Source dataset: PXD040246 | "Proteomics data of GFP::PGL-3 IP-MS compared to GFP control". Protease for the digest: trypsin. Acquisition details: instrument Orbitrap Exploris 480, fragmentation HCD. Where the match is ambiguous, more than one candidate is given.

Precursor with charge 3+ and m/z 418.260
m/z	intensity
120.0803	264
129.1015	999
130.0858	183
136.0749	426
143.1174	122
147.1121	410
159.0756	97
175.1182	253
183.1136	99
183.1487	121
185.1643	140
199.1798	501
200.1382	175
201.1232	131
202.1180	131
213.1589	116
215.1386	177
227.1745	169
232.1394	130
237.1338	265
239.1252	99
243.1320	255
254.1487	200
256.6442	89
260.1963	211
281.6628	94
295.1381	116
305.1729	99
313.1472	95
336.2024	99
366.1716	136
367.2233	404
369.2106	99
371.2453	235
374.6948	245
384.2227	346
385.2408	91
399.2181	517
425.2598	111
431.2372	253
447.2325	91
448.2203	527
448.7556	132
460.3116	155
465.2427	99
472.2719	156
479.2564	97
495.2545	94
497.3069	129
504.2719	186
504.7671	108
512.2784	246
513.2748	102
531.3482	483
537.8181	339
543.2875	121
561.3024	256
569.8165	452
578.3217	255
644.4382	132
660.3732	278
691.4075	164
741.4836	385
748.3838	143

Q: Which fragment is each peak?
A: 147.11 [y1], 260.20 [y2], 460.31 [y4], 531.35 [y5], 644.44 [y6], 741.48 [y7], 371.25 [y7^2+], 200.14 [b2], 384.22 [b4], 512.28 [b5], 256.64 [b5^2+], 305.17 [b6^2+], 129.10 [y1-H2O], 130.09 [y1-NH3], 183.11 [b2-NH3], 495.25 [b5-NH3], 295.14 [internal PSQ-H2O], 313.15 [internal PSQ], 369.21 [internal PLAS], 385.24 [internal LASI]

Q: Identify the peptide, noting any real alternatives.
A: AKPSQPLASILK
Match confidence: 99%

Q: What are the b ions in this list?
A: b2, b4, b5 and b6.

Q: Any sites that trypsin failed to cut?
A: None present.

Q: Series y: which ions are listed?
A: y1, y2, y4, y5, y6 and y7.

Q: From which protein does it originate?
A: E2F-associated phosphoprotein (CELE_F48E8.2, Q09395), residues 264 to 275.